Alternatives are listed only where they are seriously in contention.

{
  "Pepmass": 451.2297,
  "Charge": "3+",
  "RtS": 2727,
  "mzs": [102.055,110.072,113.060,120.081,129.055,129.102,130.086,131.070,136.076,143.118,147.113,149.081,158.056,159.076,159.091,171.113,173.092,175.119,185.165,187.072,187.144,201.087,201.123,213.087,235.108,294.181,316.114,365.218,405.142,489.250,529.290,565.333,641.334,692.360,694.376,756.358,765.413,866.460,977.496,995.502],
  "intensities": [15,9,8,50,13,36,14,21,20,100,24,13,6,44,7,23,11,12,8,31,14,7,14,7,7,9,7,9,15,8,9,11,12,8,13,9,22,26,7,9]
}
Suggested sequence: AVDAETAEK[Lactyl]AFK - 75% / another sequence or form - 25%
Observed mass: 1350.667 Da
Fragment matches:
- 147.11: y1+
- 294.18: y2+
- 365.22: y3+
- 565.33: y4+
- 694.38: y5+
- 765.41: y6+
- 866.46: y7+
- 995.50: y8+
- 171.11: b2+
- 129.10: y1-H2O+
- 130.09: y1-NH3+
- 977.50: y8-H2O+
- 489.25: y8-H2O++
- 143.12: a2+
- 159.08: internal-DA-CO
- 173.09: internal-TA
- 187.07: internal-DA
- 201.09: internal-AE
- 316.11: internal-DAE
- 102.06: imm. E
- 120.08: imm. F

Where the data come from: organism=Homo sapiens. Sample conditions: strain: Hs578t; material: cells (chromatin lysate); health: triple-negative breast cancer; medium: DMEM/F-12 with 10% FBS; treatment: anti-FOXC1 pull-down; extract: RIME immunoprecipitation, on-bead tryptic digest. Digestion of the proteins employed trypsin. Setup: Q Exactive HF, HCD.